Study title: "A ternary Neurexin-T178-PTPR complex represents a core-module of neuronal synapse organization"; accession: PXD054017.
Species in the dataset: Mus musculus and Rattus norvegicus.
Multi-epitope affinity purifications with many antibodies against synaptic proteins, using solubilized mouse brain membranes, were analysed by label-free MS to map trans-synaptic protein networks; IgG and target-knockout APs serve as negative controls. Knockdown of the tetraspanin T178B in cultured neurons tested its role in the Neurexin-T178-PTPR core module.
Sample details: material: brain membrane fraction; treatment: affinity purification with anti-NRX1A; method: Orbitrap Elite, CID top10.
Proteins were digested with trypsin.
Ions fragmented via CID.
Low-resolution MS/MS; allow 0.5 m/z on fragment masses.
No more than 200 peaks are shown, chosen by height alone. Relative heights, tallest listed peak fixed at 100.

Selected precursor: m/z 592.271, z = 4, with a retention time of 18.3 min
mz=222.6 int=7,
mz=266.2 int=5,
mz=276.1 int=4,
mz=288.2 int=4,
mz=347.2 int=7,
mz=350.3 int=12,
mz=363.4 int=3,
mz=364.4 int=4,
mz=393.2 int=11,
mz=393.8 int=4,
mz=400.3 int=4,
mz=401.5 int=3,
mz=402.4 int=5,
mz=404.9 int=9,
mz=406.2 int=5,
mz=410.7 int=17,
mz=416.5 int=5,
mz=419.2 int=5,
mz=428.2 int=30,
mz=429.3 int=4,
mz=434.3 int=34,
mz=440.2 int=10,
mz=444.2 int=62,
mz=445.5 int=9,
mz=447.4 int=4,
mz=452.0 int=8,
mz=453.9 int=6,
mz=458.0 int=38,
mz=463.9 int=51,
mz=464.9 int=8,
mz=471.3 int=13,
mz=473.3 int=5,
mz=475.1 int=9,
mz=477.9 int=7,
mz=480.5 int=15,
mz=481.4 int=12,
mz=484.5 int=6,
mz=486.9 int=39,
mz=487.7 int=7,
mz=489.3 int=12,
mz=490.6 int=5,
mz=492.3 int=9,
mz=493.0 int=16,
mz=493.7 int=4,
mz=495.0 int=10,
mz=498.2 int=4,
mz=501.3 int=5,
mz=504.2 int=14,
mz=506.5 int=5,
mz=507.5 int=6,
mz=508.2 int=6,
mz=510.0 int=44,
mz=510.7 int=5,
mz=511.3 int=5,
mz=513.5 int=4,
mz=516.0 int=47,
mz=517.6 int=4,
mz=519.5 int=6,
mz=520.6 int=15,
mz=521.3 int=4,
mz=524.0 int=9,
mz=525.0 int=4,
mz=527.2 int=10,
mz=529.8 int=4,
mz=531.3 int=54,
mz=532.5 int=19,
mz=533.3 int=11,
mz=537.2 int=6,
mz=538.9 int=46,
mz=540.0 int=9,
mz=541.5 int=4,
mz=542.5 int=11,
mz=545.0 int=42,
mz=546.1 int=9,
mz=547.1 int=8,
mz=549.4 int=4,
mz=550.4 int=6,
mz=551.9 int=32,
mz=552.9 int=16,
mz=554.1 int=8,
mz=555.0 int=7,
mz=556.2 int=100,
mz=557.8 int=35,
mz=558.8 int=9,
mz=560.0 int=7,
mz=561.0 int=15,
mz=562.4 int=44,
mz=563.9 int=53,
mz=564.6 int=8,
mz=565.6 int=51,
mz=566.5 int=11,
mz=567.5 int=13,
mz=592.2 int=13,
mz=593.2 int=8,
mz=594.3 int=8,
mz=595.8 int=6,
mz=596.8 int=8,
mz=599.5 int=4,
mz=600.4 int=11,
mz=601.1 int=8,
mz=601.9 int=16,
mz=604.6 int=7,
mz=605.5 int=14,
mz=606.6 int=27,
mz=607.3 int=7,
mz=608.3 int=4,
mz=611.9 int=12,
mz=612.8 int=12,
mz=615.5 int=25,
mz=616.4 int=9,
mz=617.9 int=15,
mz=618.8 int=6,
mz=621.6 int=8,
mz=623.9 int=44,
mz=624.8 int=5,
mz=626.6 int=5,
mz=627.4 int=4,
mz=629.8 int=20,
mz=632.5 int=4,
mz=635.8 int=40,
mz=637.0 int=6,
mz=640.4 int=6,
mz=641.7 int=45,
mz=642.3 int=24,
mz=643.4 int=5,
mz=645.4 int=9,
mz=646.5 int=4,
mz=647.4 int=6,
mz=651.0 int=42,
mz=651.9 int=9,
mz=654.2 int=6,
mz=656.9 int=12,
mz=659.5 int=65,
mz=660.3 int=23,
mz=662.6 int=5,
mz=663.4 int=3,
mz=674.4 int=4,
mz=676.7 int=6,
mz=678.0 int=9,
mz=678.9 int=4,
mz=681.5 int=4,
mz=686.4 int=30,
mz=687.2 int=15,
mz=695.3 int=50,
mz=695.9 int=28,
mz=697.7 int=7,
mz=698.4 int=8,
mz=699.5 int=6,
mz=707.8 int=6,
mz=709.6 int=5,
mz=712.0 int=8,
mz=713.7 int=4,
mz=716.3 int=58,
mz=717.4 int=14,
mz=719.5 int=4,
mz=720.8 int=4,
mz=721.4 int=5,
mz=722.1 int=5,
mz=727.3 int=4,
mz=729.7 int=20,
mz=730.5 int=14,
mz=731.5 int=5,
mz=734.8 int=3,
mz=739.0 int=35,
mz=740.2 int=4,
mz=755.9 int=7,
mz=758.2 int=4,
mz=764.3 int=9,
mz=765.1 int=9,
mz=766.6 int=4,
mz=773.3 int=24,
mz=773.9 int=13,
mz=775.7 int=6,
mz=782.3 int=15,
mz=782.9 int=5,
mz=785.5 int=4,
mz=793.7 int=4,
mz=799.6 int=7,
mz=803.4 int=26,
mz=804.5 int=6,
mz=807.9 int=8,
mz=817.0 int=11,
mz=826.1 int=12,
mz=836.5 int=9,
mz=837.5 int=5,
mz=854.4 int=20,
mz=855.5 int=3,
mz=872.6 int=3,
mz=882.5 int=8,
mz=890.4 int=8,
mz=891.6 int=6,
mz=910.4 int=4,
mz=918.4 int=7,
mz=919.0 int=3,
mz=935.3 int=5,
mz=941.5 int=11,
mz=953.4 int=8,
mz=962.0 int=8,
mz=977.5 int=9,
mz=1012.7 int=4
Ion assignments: 276.1 y2 +TR | 347.2 y3 +A | 444.2 y4 +P | 531.3 y5 +S | 659.5 y6 +Q | 716.3 y7 +G | 803.4 y8 +S | 890.4 y9 +S | 977.5 y10 +S | 695.3 b14(2+) | 739.0 b15(2+) +S | 782.3 b16(2+) +S | 826.1 b17(2+) +S | 854.4 b18(2+) +G | 641.7 b20(3+) +QS | 717.4 y7 iso1 | 804.5 y8 iso1 | 891.6 y9 iso1
Suggested sequence: QHEGHGVAESNTAASSSGQSPATR
Probability: 0.90
Mods: none | Molecular formula: C93H148N34O39 | Share of listed intensity explained: 19% | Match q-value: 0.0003 | Species: Mus musculus | Measured neutral mass: 2365.055 Da